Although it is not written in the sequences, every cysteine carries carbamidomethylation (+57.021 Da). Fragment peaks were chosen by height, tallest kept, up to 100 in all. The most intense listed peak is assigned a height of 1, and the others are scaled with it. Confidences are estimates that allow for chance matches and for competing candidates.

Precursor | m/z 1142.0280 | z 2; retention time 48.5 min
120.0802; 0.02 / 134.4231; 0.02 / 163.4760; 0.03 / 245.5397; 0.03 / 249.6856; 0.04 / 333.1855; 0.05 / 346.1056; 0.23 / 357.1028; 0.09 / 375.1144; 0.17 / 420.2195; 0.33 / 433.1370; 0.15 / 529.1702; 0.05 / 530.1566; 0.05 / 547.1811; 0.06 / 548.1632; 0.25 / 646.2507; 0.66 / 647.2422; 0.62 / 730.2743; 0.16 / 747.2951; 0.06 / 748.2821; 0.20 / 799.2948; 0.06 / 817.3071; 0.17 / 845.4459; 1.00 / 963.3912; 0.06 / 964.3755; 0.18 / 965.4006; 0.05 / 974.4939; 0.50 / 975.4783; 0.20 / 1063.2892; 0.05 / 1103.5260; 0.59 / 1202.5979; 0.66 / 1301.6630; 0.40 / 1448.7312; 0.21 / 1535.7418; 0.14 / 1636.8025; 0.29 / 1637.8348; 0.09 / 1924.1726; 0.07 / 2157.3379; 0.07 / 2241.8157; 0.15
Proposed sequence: [+43.0058]-MDGSNVTSFVVEEPTNISTGR (very strong, 99%)
Modifications: carbamylation on the N-terminus
Chemical formula: C94H151N27O37S
Monoisotopic mass: 2282.0485 Da
Share of listed intensity explained: 68%
Residues whose order the peaks leave open: M1-V6, P14-I17, T19-R21
Fragment annotation:
845.45 y8
1202.60 y11
647.24 b6
1103.53 y10
974.49 y9
1301.66 y12
420.22 y4
1636.80 y15
1448.73 y13
748.28 b7
964.38 b9-H2O
817.31 b8-H2O
730.27 b7-H2O
1535.74 y14
530.16 b5-H2O
333.19 y3
120.08 Imm-F

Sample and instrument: The sample is from Homo sapiens. The protease here was trypsin. How were the ions fragmented? By HCD.